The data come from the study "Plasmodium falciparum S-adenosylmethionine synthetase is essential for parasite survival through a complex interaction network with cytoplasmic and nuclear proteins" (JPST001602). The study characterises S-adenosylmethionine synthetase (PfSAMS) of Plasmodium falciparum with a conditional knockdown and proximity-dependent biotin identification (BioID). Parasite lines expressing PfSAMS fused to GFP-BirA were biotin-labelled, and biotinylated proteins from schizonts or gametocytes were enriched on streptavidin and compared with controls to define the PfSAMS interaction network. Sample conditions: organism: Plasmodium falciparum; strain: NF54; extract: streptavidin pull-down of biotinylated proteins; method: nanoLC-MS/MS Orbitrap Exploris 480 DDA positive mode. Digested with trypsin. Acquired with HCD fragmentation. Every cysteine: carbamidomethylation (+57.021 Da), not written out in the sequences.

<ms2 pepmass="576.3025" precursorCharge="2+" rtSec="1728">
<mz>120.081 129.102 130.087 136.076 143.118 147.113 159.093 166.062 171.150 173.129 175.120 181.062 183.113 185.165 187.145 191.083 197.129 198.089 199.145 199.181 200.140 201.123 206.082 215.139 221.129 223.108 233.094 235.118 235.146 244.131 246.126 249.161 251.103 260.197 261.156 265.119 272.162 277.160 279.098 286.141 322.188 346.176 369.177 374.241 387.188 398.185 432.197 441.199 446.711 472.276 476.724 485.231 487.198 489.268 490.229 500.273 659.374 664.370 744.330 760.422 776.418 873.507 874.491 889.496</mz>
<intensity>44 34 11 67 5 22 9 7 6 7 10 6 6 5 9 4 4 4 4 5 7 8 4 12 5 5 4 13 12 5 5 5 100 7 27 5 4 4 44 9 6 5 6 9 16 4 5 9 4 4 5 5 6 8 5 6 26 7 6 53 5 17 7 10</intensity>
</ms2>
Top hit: DYITGLDINK
Certainty: confident
Not ruled out: -
Modified residues: none | Theoretical neutral mass: 1150.5870 Da | Error: +3.0 ppm | Share of listed intensity explained: 60% | Bonds covered: 7 of 9 | Neutral mass: 1150.590 Da | Residues the ladder does not order: D1-Y2, G5-L6
Identified fragments: y1-H2O = 129.10, y1-NH3 = 130.09, imm. Y = 136.08, y1 = 147.11, int IT-CO = 187.15, int IT-H2O = 197.13, int IT = 215.14, y2-NH3 = 244.13, a2 = 251.10, y2 = 261.16, int ITG = 272.16, b2 = 279.10, int GLD = 286.14, y3 = 374.24, int TGLD = 387.19, y4 = 489.27, y6 = 659.37, y7 = 760.42, y8 = 873.51